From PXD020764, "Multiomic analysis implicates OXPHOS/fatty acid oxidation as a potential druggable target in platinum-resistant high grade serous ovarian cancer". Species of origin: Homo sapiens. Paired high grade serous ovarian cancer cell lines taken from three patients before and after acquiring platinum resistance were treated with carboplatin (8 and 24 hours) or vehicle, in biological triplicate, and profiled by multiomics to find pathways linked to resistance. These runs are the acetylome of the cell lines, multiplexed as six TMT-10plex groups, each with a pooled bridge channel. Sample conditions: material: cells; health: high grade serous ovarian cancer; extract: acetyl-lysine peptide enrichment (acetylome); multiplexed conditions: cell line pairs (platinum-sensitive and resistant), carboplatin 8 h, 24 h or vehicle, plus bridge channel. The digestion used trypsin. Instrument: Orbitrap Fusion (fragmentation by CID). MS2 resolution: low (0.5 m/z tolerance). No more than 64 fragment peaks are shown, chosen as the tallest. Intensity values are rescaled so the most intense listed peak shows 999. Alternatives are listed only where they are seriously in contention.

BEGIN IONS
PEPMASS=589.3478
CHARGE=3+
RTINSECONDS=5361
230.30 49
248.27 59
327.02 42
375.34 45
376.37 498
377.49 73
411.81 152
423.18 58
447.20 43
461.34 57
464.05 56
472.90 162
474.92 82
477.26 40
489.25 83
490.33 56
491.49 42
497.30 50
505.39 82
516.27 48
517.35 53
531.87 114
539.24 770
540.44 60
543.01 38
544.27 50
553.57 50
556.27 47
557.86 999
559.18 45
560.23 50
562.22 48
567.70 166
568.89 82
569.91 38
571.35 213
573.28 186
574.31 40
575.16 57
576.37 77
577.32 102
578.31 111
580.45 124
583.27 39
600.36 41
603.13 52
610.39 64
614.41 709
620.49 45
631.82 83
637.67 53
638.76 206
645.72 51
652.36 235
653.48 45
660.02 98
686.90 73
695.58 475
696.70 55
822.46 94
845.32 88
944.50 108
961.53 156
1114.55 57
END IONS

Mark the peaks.
376.37 y1; 539.24 y2; 652.36 y3; 822.46 y4; 411.81 y4++; 461.34 y5++; 845.32 b6; 423.18 b6++; 944.50 b7; 472.90 b7++; 1114.55 b8; 557.86 b8++; 614.41 b9++; 695.58 b10++; 544.27 a4; 377.49 y1 M+1; 653.48 y3 M+1

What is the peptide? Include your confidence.
[+229.1629]-GLGDC[+57.0215]LVK[+42.0106]IYK[+229.1629] (confidence 0.99)